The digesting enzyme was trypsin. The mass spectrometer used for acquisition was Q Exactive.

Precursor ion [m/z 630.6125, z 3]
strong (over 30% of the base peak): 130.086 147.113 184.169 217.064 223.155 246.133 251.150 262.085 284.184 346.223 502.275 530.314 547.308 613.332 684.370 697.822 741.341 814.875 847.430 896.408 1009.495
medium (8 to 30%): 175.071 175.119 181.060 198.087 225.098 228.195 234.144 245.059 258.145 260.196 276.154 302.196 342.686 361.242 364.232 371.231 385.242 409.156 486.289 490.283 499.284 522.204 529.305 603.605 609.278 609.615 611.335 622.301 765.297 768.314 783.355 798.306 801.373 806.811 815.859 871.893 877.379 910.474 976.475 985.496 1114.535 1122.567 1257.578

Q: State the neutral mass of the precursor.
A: It comes to 1888.816 Da, via (m/z − 1.00728) × 3.

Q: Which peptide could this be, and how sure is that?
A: M[+15.9949]NFSHGSHEYHGETIK (confident)

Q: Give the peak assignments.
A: 130.086 y1-NH3; 147.113 y1; 198.087 b2-CH4SO; 245.059 b2-NH3; 260.196 y2; 262.085 b2; 342.686 y6++; 361.242 y3; 409.156 b3; 490.283 y4; 522.204 b9++; 529.305 y5-H2O; 547.308 y5; 609.278 precursor-CH4SO+++; 609.615 precursor-CH4SO+++ isotope; 684.370 y6; 697.822 y12++; 741.341 y13++; 765.297 b13++; 806.811 b14-H2O++; 814.875 y14++; 847.430 y7; 871.893 y15++; 976.475 y8; 1257.578 y11

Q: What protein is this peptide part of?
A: Pyruvate kinase PKM isoform X1 (pkma, A0AC58HSQ6), residues 98 to 113.

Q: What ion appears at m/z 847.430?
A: m/z 847.430 is identified as y7, representing the last 7 residues (YHGETIK), charge 1+.

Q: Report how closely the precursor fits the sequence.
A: The deviation from the calculated m/z of 630.6127 is -0.3 ppm.

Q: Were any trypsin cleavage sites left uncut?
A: None present.